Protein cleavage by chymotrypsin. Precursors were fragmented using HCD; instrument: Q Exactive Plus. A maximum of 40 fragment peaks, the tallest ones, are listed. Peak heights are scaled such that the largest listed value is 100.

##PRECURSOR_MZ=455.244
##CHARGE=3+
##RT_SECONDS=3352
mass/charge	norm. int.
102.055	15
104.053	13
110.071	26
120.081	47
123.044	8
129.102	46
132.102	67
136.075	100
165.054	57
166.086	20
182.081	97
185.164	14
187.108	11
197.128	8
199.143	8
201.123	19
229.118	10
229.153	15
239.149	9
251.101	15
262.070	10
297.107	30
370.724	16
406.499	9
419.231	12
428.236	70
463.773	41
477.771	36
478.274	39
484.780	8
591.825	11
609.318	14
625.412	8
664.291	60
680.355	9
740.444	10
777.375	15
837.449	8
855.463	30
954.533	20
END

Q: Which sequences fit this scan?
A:
#1 VRKLGADDVIDY [99%]

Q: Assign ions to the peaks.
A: 120.081 [b2-NH3^2], 136.075 [imm. Y], 182.081 [y1], 201.123 [internal ID-CO], 229.118 [internal ID], 239.149 [b2-NH3], 297.107 [y2], 370.724 [b7^2], 419.231 [b8-H2O^2], 428.236 [b8^2], 477.771 [b9^2], 478.274 [b9^2 iso1], 591.825 [b11^2], 625.412 [b6], 740.444 [b7], 837.449 [b8-H2O], 855.463 [b8], 954.533 [b9]

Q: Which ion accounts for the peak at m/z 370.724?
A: Peak m/z 370.724 -> b7^2: the first 7 residues (VRKLGAD), charge 2+.